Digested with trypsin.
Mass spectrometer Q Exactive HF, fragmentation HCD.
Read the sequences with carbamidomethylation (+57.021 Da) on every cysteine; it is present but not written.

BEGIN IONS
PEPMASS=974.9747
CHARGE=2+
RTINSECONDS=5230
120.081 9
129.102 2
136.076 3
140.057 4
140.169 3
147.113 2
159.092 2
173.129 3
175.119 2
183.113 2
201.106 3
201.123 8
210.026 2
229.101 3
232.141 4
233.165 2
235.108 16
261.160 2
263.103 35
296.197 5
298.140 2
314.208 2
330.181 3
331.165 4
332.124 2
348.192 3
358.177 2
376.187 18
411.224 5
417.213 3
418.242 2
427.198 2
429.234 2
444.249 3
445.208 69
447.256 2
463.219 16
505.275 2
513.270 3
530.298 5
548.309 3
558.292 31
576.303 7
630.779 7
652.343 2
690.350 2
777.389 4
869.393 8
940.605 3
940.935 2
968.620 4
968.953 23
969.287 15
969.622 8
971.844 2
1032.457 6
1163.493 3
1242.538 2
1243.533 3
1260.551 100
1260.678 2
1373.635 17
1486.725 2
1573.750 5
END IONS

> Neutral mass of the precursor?
It comes to 1947.935 Da, via (m/z − 1.00728) × 2.

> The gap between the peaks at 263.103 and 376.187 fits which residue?
Subtraction gives 113.084, which matches the residue mass of leucine or isoleucine (L/I) (113.084).

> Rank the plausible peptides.
DFISIIPMYGCFSSVGR, high

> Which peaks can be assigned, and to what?
y1 175.119; y2 232.141; y4 418.242; y5 505.275; y6 652.343; y8 869.393; y9 1032.457; y10 1163.493; y11 1260.551; y11^2 630.779; y12 1373.635; y13 1486.725; y14 1573.750; b2 263.103; b3 376.187; b4 463.219; b5 576.303; y11-H2O 1242.538; y11-NH3 1243.533; b3-H2O 358.177; b4-H2O 445.208; b5-H2O 558.292; a2 235.108; a3 348.192; a5 548.309; internal IS-CO 173.129; internal IS-H2O 183.113; internal PM-CO 201.106; internal IS 201.123; internal PM 229.101; internal FI-CO 233.165; internal FI 261.160; internal ISI-H2O 296.197; internal ISI 314.208; Imm-F 120.081; Imm-Y 136.076